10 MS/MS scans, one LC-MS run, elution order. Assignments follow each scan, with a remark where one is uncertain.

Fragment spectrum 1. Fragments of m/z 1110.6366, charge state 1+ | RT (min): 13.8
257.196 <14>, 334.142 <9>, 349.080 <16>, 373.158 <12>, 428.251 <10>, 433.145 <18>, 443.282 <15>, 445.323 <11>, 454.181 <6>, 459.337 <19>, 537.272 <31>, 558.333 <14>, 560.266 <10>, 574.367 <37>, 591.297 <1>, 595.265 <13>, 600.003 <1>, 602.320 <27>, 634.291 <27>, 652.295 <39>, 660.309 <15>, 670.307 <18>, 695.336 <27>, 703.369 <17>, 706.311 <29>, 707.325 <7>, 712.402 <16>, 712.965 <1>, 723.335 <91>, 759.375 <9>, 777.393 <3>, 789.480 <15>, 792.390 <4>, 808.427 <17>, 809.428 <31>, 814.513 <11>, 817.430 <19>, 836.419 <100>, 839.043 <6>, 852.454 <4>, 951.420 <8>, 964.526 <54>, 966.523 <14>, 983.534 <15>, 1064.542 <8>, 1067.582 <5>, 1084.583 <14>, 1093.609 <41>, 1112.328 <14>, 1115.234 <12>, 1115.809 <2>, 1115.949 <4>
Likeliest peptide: YASSKDAIKK - 99%
Molecular formula: C49H83N13O16
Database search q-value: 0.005
Observed mass: 1109.629 Da
Peak labels: y4 459.337, y5 574.367, y7 789.480, b5 537.272, b6 652.295, b7 723.335, b8 836.419, b9 964.526, y2-H2O 257.196, b6-H2O 634.291, b7-NH3 706.311, a7 695.336, a8 808.427, prec-NH3 1093.609, internal KDAI 428.251, b7-NH3 M+1 707.325

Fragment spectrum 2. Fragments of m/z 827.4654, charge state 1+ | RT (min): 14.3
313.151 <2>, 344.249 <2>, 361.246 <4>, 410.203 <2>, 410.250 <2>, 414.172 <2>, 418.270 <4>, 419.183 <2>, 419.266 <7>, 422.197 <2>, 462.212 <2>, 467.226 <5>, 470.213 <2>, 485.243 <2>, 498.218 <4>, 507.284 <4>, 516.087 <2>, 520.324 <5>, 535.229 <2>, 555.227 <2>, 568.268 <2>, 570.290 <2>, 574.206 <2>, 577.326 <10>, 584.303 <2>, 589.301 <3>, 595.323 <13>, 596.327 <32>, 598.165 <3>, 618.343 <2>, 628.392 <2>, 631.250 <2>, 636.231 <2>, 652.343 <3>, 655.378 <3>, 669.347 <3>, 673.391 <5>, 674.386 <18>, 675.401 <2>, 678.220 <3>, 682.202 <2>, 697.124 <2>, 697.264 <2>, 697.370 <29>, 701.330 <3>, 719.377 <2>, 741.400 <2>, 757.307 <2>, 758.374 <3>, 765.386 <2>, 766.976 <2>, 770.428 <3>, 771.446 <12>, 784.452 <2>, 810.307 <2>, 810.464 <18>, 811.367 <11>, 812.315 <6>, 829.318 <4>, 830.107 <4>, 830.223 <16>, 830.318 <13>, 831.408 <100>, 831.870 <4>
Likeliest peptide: GPPGTGKTL - 75%; alternatively GPPGTGKTI - 25%
Observed mass: 826.458 Da
Peak labels, taking the likeliest candidate: y3 361.246, y4 418.270, y7 673.391, b5 410.203, b6 467.226, b7 595.323, y7-H2O 655.378

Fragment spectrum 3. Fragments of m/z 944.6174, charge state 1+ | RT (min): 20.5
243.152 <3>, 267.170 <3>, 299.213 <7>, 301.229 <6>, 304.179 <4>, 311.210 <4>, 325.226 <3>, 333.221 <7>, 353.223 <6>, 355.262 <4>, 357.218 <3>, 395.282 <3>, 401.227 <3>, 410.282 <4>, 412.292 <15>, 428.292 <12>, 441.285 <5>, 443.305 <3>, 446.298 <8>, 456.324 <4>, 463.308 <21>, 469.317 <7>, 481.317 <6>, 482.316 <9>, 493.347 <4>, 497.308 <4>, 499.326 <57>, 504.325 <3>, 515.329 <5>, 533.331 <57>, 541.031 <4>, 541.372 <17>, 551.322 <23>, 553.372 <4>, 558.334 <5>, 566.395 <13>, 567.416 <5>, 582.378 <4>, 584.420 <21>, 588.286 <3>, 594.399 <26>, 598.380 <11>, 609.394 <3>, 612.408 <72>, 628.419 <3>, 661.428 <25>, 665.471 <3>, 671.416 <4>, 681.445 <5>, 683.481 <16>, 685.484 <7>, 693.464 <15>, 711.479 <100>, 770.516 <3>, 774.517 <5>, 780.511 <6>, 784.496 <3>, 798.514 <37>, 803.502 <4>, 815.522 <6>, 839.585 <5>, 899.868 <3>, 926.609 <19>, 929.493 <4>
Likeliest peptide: LGLKSLVSK - 50%; alternatively LGIKSLVSK - 50%
Observed mass: 943.610 Da
Peak labels, taking the likeliest candidate: y3 333.221, y4 446.298, y5 533.331, y6 661.428, y7 774.517, b4 412.292, b5 499.326, b6 612.408, b7 711.479, b8 798.514, y4-H2O 428.292, y5-H2O 515.329, b5-H2O 481.317, b6-H2O 594.399, b7-H2O 693.464, b8-H2O 780.511, a6 584.420, a7 683.481, a8 770.516, prec-H2O 926.609, internal GLK 299.213

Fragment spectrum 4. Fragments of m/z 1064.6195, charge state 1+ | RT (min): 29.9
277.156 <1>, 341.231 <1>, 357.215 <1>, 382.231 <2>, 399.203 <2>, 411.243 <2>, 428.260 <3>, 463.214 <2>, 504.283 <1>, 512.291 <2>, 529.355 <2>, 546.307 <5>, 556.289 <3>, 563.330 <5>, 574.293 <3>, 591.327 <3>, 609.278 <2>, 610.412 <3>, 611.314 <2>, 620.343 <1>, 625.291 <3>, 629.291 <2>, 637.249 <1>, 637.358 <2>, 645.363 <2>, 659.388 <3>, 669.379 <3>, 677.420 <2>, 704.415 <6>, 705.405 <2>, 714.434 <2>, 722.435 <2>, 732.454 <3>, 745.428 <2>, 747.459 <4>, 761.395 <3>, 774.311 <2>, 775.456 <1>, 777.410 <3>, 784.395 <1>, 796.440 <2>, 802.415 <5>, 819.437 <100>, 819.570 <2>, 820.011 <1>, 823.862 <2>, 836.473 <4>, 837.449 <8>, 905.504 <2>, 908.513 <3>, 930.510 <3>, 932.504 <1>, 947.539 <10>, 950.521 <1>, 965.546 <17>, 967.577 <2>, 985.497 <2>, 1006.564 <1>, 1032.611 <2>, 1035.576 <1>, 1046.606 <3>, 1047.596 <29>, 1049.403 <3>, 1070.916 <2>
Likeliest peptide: RLASYLDKV - 99%
Molecular formula: C48H81N13O14
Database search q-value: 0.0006
Observed mass: 1063.612 Da
Peak labels: y5 637.358, y8 908.513, b3 341.231, b4 428.260, b5 591.327, b6 704.415, b7 819.437, b8 947.539, y7-H2O 777.410, b7-NH3 802.415, b8-NH3 930.510, a5 563.330, prec-H2O 1046.606, prec-NH3 1047.596, internal YL 277.156, internal LDK 357.215

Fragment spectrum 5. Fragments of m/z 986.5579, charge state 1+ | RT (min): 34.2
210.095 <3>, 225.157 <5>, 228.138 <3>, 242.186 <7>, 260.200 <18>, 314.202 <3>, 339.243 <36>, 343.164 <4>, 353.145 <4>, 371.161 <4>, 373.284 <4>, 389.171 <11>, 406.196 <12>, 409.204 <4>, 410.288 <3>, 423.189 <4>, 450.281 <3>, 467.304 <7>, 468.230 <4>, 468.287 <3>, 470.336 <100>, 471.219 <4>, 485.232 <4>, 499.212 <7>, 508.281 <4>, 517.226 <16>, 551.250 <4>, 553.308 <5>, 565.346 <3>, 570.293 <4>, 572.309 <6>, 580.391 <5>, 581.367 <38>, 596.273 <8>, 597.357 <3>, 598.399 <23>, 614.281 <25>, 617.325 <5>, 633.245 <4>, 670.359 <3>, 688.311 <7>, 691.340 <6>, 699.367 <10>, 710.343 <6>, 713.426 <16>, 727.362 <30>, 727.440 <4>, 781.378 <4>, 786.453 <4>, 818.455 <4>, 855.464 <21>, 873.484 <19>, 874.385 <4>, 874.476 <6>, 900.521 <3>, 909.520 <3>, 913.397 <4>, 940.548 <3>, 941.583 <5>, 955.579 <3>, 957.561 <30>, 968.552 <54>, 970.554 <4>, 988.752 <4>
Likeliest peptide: SSVDQPLKI - 99%
Molecular formula: C43H75N11O15
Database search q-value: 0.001
Observed mass: 985.551 Da
Peak labels: y2 260.200, y3 373.284, y4 470.336, y5 598.399, y6 713.426, b4 389.171, b5 517.226, b6 614.281, b7 727.362, b8 855.464, y2-H2O 242.186, y5-NH3 581.367, b4-H2O 371.161, b5-H2O 499.212, b6-H2O 596.273, b7-NH3 710.343, a7 699.367, prec-H2O 968.552, internal PLK 339.243, internal VDQ 343.164, internal QPLK 467.304

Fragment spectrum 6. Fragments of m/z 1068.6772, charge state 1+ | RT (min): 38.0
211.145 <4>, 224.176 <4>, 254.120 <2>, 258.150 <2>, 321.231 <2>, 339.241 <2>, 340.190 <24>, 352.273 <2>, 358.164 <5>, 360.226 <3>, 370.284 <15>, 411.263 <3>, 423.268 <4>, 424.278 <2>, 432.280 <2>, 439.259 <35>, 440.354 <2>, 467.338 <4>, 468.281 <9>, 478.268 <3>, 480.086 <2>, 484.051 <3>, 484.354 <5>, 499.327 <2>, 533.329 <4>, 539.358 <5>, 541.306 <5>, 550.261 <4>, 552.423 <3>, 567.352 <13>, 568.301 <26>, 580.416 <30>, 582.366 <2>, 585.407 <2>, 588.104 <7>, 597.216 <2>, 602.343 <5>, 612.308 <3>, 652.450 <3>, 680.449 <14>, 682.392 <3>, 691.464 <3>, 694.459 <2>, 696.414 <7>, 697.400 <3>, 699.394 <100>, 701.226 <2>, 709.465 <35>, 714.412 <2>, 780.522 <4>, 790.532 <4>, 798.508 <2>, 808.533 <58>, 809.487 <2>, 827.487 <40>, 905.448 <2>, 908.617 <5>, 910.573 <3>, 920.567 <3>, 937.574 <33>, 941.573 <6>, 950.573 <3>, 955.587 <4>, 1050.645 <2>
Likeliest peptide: KLKPLEVEL - 99%
Molecular formula: C50H89N11O14
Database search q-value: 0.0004
Observed mass: 1067.670 Da
Peak labels: y5 602.343, y6 699.394, y7 827.487, b3 370.284, b4 467.338, b5 580.416, b6 709.465, b7 808.533, b8 937.574, y7-H2O 809.487, b6-H2O 691.464, b7-H2O 790.532, b8-NH3 920.567, a5 552.423, prec-H2O 1050.645, internal PL 211.145, internal LKP 339.241, internal PLE 340.190, internal EVE 358.164, internal PLEV 439.259, internal KPLE 468.281, internal PLEVE 568.301

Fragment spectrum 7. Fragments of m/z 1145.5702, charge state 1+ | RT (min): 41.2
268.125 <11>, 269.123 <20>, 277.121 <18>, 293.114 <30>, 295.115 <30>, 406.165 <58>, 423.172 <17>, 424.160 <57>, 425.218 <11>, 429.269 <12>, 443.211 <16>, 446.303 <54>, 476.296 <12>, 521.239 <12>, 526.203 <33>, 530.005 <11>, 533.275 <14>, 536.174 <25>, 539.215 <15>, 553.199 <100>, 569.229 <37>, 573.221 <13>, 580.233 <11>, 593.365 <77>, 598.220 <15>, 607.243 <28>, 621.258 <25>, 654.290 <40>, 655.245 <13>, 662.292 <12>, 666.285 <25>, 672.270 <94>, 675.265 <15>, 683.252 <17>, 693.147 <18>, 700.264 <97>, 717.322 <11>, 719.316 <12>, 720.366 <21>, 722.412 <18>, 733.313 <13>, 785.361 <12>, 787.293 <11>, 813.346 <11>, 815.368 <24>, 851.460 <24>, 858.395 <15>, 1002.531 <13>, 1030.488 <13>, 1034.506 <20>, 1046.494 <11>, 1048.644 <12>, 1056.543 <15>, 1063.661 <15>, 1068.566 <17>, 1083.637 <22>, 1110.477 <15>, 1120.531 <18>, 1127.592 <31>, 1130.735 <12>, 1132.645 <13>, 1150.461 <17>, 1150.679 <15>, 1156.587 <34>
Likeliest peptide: MYEEFLSKV - 99%
Molecular formula: C53H80N10O16S
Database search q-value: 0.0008
Observed mass: 1144.563 Da
Peak labels: y4 446.303, y5 593.365, y6 722.412, y7 851.460, b2 295.115, b3 424.160, b4 553.199, b5 700.264, b6 813.346, y4-NH3 429.269, a5 672.270, a6 785.361, prec-H2O 1127.592, internal EEF 406.165, internal FLSK 476.296, internal YEEF 569.229

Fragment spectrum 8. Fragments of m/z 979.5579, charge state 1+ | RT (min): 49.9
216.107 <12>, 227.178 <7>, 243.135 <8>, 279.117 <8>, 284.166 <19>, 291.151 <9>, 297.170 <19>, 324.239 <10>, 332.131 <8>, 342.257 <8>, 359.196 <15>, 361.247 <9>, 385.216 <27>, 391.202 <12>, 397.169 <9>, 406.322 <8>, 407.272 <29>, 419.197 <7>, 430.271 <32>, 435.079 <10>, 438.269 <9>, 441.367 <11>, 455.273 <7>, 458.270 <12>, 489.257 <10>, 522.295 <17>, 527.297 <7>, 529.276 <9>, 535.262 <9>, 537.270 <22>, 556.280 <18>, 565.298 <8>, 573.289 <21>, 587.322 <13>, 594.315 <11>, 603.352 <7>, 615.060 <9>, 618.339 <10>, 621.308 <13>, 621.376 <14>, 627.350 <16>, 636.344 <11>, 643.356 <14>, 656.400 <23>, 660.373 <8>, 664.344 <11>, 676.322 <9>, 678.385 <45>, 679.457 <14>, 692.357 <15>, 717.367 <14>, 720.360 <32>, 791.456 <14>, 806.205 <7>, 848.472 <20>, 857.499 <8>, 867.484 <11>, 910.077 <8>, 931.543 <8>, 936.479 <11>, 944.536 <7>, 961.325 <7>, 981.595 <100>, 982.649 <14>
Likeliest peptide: STIGVDFKI - 99%
Molecular formula: C45H74N10O14
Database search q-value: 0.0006
Observed mass: 978.551 Da
Peak labels: y3 407.272, y4 522.295, y5 621.376, y6 678.385, y7 791.456, b4 359.196, b5 458.270, b6 573.289, b7 720.360, b8 848.472, y5-H2O 603.352, y6-H2O 660.373, a5 430.271, a7 692.357, internal IGVD 385.216, internal DFK 391.202, internal GVDF 419.197

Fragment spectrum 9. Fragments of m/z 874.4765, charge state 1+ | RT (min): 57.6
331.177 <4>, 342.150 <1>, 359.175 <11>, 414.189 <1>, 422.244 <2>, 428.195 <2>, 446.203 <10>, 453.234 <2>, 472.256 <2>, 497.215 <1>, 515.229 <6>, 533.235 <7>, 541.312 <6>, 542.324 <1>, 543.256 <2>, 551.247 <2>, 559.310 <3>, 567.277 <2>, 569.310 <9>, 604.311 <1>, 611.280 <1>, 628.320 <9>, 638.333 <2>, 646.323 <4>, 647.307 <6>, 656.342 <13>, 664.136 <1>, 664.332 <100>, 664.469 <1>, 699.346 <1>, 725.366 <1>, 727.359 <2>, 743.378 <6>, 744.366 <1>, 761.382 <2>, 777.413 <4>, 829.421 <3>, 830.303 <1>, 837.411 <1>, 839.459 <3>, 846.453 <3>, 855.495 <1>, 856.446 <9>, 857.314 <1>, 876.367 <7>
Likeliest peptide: PLPNFSSL - 99%
Molecular formula: C41H63N9O12
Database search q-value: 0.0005
Observed mass: 873.469 Da
Peak labels: y4 453.234, y5 567.277, y6 664.332, y7 777.413, b4 422.244, b5 569.310, b6 656.342, b7 743.378, y6-H2O 646.323, y6-NH3 647.307, b6-H2O 638.333, b7-H2O 725.366, a5 541.312, prec-H2O 856.446, internal PNF 359.175, internal PNFS 446.203, internal LPNF 472.256, internal PNFSS 533.235, a5 M+1 542.324

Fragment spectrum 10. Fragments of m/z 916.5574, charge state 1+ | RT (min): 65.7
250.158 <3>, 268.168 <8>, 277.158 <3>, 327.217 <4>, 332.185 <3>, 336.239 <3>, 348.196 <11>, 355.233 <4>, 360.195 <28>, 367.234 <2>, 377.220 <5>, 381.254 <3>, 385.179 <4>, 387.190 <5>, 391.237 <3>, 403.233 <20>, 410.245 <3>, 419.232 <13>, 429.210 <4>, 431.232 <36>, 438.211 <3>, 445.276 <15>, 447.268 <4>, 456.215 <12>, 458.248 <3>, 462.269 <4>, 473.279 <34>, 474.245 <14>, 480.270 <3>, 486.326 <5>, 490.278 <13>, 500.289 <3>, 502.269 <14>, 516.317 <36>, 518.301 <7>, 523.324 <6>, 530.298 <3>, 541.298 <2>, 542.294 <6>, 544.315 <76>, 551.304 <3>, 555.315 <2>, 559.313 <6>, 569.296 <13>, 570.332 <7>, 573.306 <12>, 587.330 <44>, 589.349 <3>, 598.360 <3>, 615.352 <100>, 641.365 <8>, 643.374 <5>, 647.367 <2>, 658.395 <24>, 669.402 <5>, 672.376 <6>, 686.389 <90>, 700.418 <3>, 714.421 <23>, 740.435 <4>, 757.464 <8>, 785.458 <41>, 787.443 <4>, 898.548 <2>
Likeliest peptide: APVYLAAVL - 90%; alternatively APVYLAAVI - 5%
Molecular formula: C45H73N9O11
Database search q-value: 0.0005
Observed mass: 915.550 Da
Peak labels, taking the likeliest candidate: y5 486.326, b3 268.168, b4 431.232, b5 544.315, b6 615.352, b7 686.389, b8 785.458, y4-H2O 355.233, a4 403.233, a5 516.317, a7 658.395, a8 757.464, prec-H2O 898.548, internal YL 277.158, internal YLA 348.196, internal PVY 360.195, internal YLAA 419.232, internal VYLA 447.268, internal PVYL 473.279

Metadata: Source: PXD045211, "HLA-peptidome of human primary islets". The biological source of the sample is Homo sapiens. Islets lysed by bead beating in IGEPAL buffer; HLA-I complexes immunoprecipitated with W6/32 beads, peptides acid-eluted, 5 kDa filtered, C18 cleaned; nanoElute Aurora C18 60 min gradient on timsTOF SCP, DDA-PASEF. Conditions of this sample: material: pancreatic islets; clinical group: non-diabetic donor; treatment: none (untreated); extract: HLA class I-bound peptides (W6/32 immunoprecipitation). These peptides were analyzed without prior protease digestion. MS instrument: timsTOF SCP.